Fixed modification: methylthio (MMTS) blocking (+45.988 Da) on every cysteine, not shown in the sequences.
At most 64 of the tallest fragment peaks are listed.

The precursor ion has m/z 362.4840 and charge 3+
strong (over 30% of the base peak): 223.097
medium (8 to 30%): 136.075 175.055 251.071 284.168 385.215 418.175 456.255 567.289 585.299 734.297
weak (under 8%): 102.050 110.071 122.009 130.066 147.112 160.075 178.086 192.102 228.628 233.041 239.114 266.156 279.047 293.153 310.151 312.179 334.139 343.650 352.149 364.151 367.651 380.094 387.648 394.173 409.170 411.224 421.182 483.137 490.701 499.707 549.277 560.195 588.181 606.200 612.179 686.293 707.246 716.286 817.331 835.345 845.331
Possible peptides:
- SYTCEATHK (confidence 99%)
Mods: only the fixed ones; Molecular formula: C44H68N12O16S2; Calculated monoisotopic mass: 1084.4318 Da; Cleavages seen: 8 of 8; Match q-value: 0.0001; Neutral mass: 1084.430 Da; Peptide ends: one end was not made by the enzyme
Assigned peaks:
110.071: imm H
136.075: imm Y
147.112: y1
228.628: y4++
239.114: internal-TH
279.047: internal-CE
284.168: y2
293.153: y5++
310.151: internal-ATH
334.139: b3-H2O
352.149: b3
367.651: y6++
380.094: internal-TCE
385.215: y3
409.170: y7-H2O++
418.175: y7++
456.255: y4
483.137: b4-H2O
490.701: y8-H2O++
499.707: y8++
567.289: y5-H2O
585.299: y5
612.179: b5-H2O
716.286: y6-H2O
734.297: y6
817.331: y7-H2O
835.345: y7

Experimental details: Cleaved with trypsin. Data were collected on LTQ Orbitrap Elite.